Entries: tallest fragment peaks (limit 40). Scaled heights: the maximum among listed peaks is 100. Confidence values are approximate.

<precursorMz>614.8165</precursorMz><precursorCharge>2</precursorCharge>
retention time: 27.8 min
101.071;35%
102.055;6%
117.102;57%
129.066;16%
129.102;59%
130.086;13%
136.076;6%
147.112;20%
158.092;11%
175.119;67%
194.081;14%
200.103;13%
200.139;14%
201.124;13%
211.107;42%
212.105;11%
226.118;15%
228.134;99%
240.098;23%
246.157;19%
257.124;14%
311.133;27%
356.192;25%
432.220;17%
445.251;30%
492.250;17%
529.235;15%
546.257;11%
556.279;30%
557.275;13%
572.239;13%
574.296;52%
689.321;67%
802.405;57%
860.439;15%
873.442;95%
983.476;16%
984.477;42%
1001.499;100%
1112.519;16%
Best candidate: VQQALDEAQAR
Match confidence: confident, 99%
Competing matches: none
Mods: none; Molecular formula: C50H85N17O19; Theoretical neutral mass: 1227.6208 Da; Precursor error: -1.9 ppm; Backbone bonds with an ion: 8 of 10; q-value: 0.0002; Species: Chlorella vulgaris; Neutral mass: 1227.618 Da
Identified fragments:
101.071	imm. Q
102.055	imm. E
158.092	y1-NH3
175.119	y1
200.103	int. QA
200.139	a2
211.107	b2-NH3
228.134	b2
246.157	y2
257.124	int. QQ
356.192	b3
445.251	y4
492.250	y9-H2O++
556.279	y5-H2O
574.296	y5
689.321	y6
802.405	y7
873.442	y8
983.476	b9
984.477	y9-NH3
1001.499	y9

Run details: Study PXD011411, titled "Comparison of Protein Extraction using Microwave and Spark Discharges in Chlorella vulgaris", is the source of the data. The sample originates from Chlorella vulgaris. Conditions of this sample: material: whole cells; treatment: spark discharge; extract: pellet; time: directly processed. Proteolysis: trypsin. Acquisition: HCD on Q Exactive.